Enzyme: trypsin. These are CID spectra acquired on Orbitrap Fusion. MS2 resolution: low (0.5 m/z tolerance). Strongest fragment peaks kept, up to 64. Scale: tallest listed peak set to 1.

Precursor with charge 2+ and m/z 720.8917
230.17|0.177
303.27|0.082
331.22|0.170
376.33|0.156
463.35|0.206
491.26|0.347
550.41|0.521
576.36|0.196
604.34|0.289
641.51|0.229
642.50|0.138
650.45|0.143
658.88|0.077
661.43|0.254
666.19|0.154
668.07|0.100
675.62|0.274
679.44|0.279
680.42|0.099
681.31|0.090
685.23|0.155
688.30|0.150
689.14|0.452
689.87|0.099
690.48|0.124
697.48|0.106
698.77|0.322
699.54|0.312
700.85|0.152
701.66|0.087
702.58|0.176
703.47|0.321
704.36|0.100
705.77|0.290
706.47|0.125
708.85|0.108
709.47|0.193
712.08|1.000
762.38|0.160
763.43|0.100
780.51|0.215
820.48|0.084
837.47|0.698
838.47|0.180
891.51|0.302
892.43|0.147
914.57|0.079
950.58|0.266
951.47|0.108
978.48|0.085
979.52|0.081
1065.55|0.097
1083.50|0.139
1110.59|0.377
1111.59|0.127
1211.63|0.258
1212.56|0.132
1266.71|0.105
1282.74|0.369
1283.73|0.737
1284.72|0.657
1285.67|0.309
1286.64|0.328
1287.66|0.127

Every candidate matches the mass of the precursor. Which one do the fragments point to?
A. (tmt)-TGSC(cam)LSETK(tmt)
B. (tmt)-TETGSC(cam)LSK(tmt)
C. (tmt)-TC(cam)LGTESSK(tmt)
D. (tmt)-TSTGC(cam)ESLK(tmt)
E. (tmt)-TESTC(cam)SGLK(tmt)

Answer: C

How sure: secure, 99%
Explained peaks: 376.33 (y1) | 463.35 (y2) | 550.41 (y3) | 679.44 (y4) | 780.51 (y5) | 837.47 (y6) | 950.58 (y7) | 1110.59 (y8) | 331.22 (b1) | 491.26 (b2) | 604.34 (b3) | 661.43 (b4) | 762.38 (b5) | 891.51 (b6) | 978.48 (b7) | 1065.55 (b8) | 820.48 (y6-NH3) | 303.27 (a1) | 576.36 (a3) | 712.08 (parent-H2O++) | 680.42 (y4 isotope) | 838.47 (y6 isotope) | 892.43 (b6 isotope) | 951.47 (y7 isotope) | 1111.59 (y8 isotope)